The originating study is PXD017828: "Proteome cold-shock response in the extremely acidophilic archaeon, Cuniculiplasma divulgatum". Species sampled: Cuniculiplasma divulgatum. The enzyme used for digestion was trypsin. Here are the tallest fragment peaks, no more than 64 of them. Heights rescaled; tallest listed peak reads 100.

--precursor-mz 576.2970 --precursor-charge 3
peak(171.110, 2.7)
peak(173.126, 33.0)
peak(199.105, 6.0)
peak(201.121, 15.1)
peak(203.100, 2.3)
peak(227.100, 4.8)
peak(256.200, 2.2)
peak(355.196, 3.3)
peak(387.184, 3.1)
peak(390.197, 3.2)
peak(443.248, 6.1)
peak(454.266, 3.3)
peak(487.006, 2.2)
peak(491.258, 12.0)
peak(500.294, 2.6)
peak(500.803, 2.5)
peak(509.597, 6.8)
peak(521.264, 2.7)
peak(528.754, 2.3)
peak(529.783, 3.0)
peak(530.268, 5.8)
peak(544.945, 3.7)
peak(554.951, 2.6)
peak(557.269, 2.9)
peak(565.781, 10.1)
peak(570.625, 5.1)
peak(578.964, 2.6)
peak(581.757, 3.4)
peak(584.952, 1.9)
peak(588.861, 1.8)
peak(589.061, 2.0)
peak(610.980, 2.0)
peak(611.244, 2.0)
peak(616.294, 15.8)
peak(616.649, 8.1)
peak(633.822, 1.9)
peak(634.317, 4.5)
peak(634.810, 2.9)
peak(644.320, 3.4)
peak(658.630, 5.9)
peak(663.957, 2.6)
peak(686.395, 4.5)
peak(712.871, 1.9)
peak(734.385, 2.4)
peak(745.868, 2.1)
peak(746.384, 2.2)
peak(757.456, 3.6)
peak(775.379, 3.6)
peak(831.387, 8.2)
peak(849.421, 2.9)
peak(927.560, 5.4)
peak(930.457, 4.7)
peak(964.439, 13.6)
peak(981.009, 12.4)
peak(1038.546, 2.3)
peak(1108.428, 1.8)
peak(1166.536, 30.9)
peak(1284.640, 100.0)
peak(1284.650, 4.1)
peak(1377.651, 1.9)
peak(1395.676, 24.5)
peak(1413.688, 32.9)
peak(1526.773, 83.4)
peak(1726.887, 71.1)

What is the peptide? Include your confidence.
SLLEPEKVNTPENEK
Est. probability: 99%

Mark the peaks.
[(1284.640, "y11"), (1526.773, "y13"), (1726.887, "p"), (173.126, "a2"), (1413.688, "y12"), (1395.676, "y12-H2O"), (616.294, "y5"), (201.121, "b2"), (831.387, "y7"), (509.597, "y13+++"), (443.248, "b4"), (570.625, "p-NH3+++"), (930.457, "y8"), (634.317, "y11-NH3++"), (355.196, "int. PEK"), (454.266, "int. PEKV"), (390.197, "y3"), (529.783, "y9++"), (521.264, "y9-NH3++"), (633.822, "y11-H2O++")]